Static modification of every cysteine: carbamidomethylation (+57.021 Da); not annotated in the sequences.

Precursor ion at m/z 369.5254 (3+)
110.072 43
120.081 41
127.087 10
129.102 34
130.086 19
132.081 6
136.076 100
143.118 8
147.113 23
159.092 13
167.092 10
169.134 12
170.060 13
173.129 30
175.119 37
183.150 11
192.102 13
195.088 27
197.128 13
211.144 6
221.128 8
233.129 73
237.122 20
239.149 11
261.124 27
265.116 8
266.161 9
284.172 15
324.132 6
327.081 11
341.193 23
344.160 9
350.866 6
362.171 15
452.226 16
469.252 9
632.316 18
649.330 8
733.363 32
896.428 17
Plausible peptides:
1. LPYTYQGHK | firm
Bonds covered: 7 of 8; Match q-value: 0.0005; Precursor neutral mass: 1105.554 Da; Order not fixed by the main ion series: L1-P2
Fragment assignments: {"147.113": "y1", "284.172": "y2", "341.193": "y3", "469.252": "y4", "632.316": "y5", "733.363": "y6", "896.428": "y7", "211.144": "b2", "129.102": "y1-H2O", "130.086": "y1-NH3", "266.161": "y2-H2O", "452.226": "y4-NH3", "183.150": "a2", "167.092": "int. GH-CO", "195.088": "int. GH", "233.129": "int. PY-CO", "237.122": "int. YT-CO", "261.124": "int. PY", "265.116": "int. YT", "344.160": "int. PYT-H2O", "362.171": "int. PYT", "110.072": "immonium H", "136.076": "immonium Y"}

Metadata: Digest: trypsin. Mass spectrometer used: Q Exactive.